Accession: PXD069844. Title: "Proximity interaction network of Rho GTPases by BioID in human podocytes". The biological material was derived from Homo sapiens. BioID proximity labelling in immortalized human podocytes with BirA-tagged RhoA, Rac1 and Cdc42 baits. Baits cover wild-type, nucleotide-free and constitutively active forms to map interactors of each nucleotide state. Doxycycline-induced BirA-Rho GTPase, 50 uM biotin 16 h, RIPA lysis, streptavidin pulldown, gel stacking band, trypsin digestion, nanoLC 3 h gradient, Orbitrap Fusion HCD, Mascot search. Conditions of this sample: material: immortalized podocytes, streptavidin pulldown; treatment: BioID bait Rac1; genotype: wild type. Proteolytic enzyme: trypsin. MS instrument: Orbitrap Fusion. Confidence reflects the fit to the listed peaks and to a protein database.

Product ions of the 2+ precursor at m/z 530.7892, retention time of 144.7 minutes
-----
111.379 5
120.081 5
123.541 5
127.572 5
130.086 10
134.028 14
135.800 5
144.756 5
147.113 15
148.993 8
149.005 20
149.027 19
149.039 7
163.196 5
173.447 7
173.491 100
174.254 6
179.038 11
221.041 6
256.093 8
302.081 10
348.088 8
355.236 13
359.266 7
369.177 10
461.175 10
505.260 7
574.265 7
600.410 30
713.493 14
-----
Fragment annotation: 130.086 is y1-17, 147.113 is y1, 348.088 is b3, 355.236 is internal ILQ, 359.266 is y3, 461.175 is b4, 600.410 is y5, 713.493 is y6
Rank 1: (+27.99)-ASC(+58.01)ILQLVK (prob. 0.85); else AS(+27.99)C(+58.01)ILQLVK (prob. 0.05)
The fragments leave the site open.
Molecular formula: C46H81N11O15S | Bond coverage: 4 of 8 | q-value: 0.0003 | Protein's organism: Homo sapiens | Neutral mass: 1059.564 Da | Residues whose order the peaks leave open: A1-C3, L5-Q6, L7-V8